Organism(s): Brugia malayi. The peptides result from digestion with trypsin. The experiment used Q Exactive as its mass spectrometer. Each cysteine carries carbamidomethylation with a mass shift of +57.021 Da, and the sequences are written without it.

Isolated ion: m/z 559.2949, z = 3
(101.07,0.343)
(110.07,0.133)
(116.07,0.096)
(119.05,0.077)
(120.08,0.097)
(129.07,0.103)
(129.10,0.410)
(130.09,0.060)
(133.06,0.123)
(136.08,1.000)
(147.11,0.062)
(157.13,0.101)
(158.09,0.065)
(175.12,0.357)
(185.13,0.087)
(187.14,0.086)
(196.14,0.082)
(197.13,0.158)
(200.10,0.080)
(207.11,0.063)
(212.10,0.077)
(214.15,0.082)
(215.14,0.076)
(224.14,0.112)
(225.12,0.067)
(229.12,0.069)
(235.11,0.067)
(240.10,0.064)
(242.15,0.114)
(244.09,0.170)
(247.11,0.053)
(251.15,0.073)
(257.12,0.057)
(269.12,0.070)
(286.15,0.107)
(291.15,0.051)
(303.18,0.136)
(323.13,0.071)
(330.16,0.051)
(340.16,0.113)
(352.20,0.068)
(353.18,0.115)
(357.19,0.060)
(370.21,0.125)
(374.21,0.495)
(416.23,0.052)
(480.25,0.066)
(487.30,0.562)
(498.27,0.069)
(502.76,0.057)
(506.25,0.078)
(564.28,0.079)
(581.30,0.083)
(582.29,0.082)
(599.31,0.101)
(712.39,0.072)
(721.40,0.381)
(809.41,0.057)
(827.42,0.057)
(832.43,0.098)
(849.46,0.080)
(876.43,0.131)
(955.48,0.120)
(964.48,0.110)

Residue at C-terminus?
R (arginine).

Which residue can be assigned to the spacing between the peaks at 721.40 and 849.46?
The gap amounts to 128.06; the matching residue is glutamine (Q) at residue mass 128.06.

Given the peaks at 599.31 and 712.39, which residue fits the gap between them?
The separation is 113.08, consistent with leucine or isoleucine (L/I) at residue mass 113.08.

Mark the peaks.
- 101.07: a1
- 136.08: immonium Y
- 157.13: internal AL-28
- 158.09: y1-17
- 175.12: y1
- 185.13: internal AL
- 187.14: internal TL-28
- 197.13: internal TL-18
- 200.10: internal AQ
- 207.11: internal YA-28
- 214.15: a2
- 215.14: internal TL
- 224.14: b2-18
- 225.12: b2-17
- 229.12: internal LD
- 235.11: internal YA
- 242.15: b2
- 244.09: internal DQ
- 257.12: internal QQ
- 286.15: y2-17
- 303.18: y2
- 330.16: internal TLD
- 352.20: b3-18
- 353.18: b3-17
- 357.19: y3-17
- 370.21: b3
- 374.21: y3
- 480.25: b4-18
- 487.30: y4
- 498.27: b4
- 581.30: b5-18
- 582.29: b5-17
- 599.31: b5
- 712.39: b6
- 721.40: y6
- 809.41: b7-18
- 827.42: b7
- 832.43: y7-17
- 849.46: y7
- 955.48: b8
- 964.48: y8

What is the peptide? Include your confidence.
{"QLQQTLDQYALAQR": "confident"}

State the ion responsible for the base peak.
m/z 136.08 is immonium Y: the immonium ion of tyrosine.

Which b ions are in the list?
b2, b3, b4, b5, b6, b7 and b8.